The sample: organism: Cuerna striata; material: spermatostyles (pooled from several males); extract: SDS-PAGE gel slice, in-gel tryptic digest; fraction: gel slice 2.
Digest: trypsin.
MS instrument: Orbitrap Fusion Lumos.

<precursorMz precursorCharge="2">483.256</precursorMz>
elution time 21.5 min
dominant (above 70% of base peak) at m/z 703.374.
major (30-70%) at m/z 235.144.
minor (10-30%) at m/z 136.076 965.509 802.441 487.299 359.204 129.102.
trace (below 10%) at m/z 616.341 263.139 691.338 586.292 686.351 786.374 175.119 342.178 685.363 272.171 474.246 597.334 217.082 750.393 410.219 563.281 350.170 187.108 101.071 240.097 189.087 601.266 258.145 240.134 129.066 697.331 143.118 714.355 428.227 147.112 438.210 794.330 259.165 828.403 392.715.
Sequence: YVSEKPSR [98%]
Modifications: none
Calculated monoisotopic mass: 964.4978 Da
Bond coverage: 6 of 7
Protein: Uncharacterized protein (g.19952, A0A1B6GMB1)
Protein positions: 47-54
Labelled peaks: Y immonium = 136.076 | y1 = 175.119 | internal-VS = 187.108 | internal-SE-CO = 189.087 | internal-SE = 217.082 | a2 = 235.144 | internal-EK-H2O = 240.134 | internal-EK = 258.145 | b2 = 263.139 | y3-NH3 = 342.178 | b3 = 350.170 | y3 = 359.204 | parent-H2O++ = 474.246 | y4 = 487.299 | y5 = 616.341 | y6-H2O = 685.363 | b6-H2O = 686.351 | y6 = 703.374 | y7 = 802.441 | parent = 965.509